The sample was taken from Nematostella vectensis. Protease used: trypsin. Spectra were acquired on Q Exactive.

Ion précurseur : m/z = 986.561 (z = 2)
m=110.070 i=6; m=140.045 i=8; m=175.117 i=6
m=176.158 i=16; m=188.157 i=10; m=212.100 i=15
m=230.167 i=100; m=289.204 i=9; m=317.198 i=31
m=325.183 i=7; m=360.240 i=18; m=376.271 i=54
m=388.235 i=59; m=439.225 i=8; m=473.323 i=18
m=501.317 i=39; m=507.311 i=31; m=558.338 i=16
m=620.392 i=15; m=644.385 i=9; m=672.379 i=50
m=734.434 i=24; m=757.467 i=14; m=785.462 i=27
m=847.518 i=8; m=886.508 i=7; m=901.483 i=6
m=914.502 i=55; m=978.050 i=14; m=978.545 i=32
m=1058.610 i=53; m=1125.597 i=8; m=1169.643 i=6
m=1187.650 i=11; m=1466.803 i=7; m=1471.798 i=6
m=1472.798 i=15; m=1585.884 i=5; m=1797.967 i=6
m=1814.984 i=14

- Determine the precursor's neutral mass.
  1971.107 Da, where the mass equals 2 times (m/z − 1.00728).

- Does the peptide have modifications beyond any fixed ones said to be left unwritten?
  Yes, the peptide bears a TMT 6/10/11-plex tag on the N-terminus and a TMT 6/10/11-plex tag on K14.

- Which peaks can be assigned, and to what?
  y1	376.271
y2	507.311
y3	620.392
y4	734.434
y5	847.518
y7	1058.610
y8	1187.650
y11	1471.798
b1	317.198
b2	388.235
b3	501.317
b4	558.338
b5	672.379
b6	785.462
b7	914.502
b9	1125.597
y8-H2O	1169.643
a1	289.204
a2	360.240
a3	473.323
a5	644.385
a6	757.467
a7	886.508
parent-NH3^2	978.050
int. PN	212.100
int. PNI	325.183
int. PNIN	439.225
whole tag	230.167
parent-NH3^2 13C	978.545

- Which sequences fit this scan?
  1. [TMT6plex]-SAIGNIEPNINLMK[TMT6plex] (99%)

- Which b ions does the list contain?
  b1, b2, b3, b4, b5, b6, b7 and b9.

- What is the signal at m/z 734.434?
  m/z 734.434 is y4: the last 4 residues (NLMK), charge 1+.

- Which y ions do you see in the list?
  y1, y2, y3, y4, y5, y7, y8 and y11.